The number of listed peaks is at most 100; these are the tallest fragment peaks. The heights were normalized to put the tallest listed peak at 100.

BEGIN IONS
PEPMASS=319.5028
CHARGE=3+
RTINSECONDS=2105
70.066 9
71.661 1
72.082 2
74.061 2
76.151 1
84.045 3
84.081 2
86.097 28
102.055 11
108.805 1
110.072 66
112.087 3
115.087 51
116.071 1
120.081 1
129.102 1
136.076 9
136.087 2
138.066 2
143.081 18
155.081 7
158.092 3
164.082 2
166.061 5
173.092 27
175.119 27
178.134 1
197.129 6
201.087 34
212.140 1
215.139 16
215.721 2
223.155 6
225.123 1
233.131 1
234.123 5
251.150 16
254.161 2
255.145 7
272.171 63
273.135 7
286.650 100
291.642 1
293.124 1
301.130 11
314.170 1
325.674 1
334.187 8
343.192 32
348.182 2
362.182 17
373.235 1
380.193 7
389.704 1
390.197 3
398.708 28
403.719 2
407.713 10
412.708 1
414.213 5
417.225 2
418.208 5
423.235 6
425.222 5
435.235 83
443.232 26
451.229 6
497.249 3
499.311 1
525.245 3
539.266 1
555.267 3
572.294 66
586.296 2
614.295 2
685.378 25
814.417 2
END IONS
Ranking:
1. AAELHYPR [99%]
Modified residues: none
Calculated mass: 955.4876 Da
Share of listed intensity explained: 88%
Bonds covered: 7 of 7
Observed mass: 955.487 Da
Peak labels: 286.65 y4^2+; 435.24 y3; 572.29 y4; 110.07 Imm-H; 272.17 y2; 115.09 a2; 201.09 internal-AE; 343.19 y5^2+; 398.71 y6-18^2+; 86.10 Imm-L/I; 173.09 internal-AE-28; 175.12 y1; 443.23 y7^2+; 685.38 y5; 143.08 b2; 362.18 internal-ELH-18; 251.15 internal-LH; 102.06 Imm-E; 301.13 internal-HY; 407.71 y6^2+; 136.08 Imm-Y; 70.07 Imm-P; 380.19 internal-ELH; 273.14 internal-HY-28; 255.15 y2-17; 223.16 internal-LH-28; 451.23 internal-AELH; 418.21 y3-17; 414.21 internal-LHY; 112.09 Imm-R-17; 84.05 Imm-E-18; 158.09 y1-17; 555.27 y4-17; 417.23 y3-18; 814.42 y6; 254.16 y2-18; 314.17 internal-AEL

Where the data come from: Organism(s): Segatella baroniae B14. Sample conditions: strain: B14; material: cells; medium: M2-B. Proteins were proteolysed with trypsin. The mass spectrometer used was Q Exactive HF, with HCD as the fragmentation method.